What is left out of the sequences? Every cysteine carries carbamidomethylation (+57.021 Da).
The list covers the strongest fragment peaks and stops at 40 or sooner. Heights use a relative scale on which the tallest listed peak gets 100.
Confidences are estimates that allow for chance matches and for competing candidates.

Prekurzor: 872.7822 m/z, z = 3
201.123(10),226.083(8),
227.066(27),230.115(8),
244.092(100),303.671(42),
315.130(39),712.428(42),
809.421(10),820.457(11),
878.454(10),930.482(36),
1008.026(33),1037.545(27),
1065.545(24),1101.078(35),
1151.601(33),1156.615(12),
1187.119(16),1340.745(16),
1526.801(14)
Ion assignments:
y6	712.428
y12	1340.745
y14^2	820.457
y19^2	1101.078
y20^2	1151.601
y21^2	1187.119
b2	244.092
b3	315.130
b2-H2O	226.083
b2-NH3	227.066
internal-LS	201.123
First choice: DQATADFLDLWGLSDKQPLNQIK (probable, 90%)
Formula: C117H182N30O38 | From protein: Tryptophan halogenase (WT26_00265, A0A1B4PKT9) | Protein positions: 296-318 | Observed mass: 2615.325 Da | Order taken from the database: D1-Q2, A5-D9, L10-W11, G12-Q17, P18-K23

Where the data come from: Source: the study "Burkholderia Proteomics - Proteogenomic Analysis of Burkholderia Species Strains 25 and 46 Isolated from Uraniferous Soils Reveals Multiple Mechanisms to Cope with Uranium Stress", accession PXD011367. This sample is of Burkholderia sp. H5.7(2011) origin. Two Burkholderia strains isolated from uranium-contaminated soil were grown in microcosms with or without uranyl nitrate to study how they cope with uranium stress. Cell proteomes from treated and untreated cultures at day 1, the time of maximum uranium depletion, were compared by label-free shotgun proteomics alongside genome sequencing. Sample details: strain: SRS-46; genome: SAMN08567954; material: cells; treatment: uranyl nitrate; dose: 1000 µM uranium; time: 1 day; medium: 4 M medium with 0.04% yeast extract. Proteolytic enzyme: trypsin. Instrument of acquisition: Q Exactive.